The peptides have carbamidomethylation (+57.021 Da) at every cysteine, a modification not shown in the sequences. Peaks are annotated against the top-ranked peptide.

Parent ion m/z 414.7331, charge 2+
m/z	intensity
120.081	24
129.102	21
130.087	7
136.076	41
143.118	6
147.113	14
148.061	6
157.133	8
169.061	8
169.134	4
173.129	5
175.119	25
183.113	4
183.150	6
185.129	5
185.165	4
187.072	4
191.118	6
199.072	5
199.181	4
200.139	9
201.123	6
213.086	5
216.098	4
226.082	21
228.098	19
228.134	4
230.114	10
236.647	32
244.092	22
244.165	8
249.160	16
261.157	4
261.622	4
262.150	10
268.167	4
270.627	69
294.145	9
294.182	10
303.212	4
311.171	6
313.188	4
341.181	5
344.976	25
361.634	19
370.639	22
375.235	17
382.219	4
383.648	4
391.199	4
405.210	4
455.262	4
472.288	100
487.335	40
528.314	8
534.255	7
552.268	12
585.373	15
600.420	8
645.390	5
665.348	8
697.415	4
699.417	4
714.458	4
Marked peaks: 175.119 is y1 +R, 262.150 is y2 +S, 375.235 is y3 +L, 472.288 is y4 +P, 236.647 is y4++, 585.373 is y5 +L, 699.417 is y6 +N, 244.092 is b2 +EN, 455.262 is y4-NH3, 228.134 is y4-NH3++, 226.082 is b2-H2O, 216.098 is a2
Putative IDs:
  ENLPLSR, 99%
Modified residues: none; Chemical formula: C35H61N11O12; Error: +1.8 ppm; Matched intensity: 32%; Bonds covered: 6 of 6; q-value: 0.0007; Measured neutral mass: 827.452 Da; Residues whose order the peaks leave open: none

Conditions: The enzyme used for digestion was trypsin. The experiment used HCD for fragmentation.